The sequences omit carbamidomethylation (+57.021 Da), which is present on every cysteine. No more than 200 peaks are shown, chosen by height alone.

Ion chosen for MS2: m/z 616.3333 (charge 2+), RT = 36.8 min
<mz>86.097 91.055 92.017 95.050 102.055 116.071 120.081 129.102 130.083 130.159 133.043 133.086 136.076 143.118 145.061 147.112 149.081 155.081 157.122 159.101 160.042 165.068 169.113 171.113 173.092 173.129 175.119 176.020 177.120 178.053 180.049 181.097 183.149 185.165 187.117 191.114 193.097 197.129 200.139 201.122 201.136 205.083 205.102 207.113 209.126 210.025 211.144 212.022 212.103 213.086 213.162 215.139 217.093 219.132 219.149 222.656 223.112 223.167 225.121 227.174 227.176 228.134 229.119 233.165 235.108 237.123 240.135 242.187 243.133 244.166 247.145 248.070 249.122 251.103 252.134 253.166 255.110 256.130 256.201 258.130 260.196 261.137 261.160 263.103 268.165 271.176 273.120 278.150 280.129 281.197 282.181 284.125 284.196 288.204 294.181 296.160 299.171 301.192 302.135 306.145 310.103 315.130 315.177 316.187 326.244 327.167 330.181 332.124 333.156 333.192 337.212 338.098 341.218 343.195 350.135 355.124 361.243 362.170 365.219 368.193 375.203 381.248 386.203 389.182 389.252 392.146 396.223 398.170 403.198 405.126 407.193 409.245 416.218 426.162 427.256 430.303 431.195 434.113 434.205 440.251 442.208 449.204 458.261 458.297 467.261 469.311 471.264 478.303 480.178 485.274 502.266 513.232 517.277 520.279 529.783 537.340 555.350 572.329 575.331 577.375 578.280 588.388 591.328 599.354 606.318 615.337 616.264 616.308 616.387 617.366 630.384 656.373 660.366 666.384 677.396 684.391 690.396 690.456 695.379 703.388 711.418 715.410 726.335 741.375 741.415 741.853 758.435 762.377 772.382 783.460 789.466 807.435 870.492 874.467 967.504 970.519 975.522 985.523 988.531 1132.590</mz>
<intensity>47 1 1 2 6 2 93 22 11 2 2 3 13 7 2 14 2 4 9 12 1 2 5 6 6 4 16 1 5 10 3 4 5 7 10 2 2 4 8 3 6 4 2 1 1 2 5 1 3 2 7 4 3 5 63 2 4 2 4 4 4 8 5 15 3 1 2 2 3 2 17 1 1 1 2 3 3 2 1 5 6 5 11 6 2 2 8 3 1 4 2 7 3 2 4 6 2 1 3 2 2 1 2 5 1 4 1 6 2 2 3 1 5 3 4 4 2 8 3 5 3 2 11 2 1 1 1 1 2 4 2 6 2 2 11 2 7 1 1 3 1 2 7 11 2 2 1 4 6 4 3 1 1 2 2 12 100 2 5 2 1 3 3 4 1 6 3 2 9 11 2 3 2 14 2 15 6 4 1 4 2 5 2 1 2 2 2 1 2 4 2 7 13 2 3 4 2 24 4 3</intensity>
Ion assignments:
immonium L/I: 86.097
immonium E: 102.055
immonium F: 120.081
y1-H2O: 129.102
y1: 147.112
int. TL-H2O: 197.129
int. VE-CO: 201.122
int. TL: 215.139
a2: 219.149
int. VE: 229.119
int. FD-CO: 235.108
y2-H2O: 242.187
b2: 247.145
y2: 260.196
int. FD: 263.103
int. PPT-H2O: 278.150
int. DSV-H2O: 284.125
int. PPT: 296.160
int. DSV: 302.135
int. FDS-H2O: 332.124
int. FDS: 350.135
y3: 361.243
b3: 362.170
int. PPTL: 409.245
b4-H2O: 431.195
b4: 449.204
y4: 458.297
y5-H2O: 537.340
y5: 555.350
y6-H2O: 666.384
y6: 684.391
y7: 783.460
y8: 870.492
y9-H2O: 967.504
y9: 985.523
y10: 1132.590
Match: VFDSVEPPTLK
Probability: 0.99
Modifications: none | Elemental formula: C57H90N12O18 | Precursor mass error: +2.0 ppm | Explained intensity: 48% | Bond coverage: 10 of 10 | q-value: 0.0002 | From protein: Large ribosomal subunit protein uL4m (LOC112290157, A9T3B9) | Order not shown by the fragments: none

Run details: Conditions of this sample: organism: Physcomitrella patens. The protease here was trypsin. The mass spectrometer used for acquisition was Q Exactive.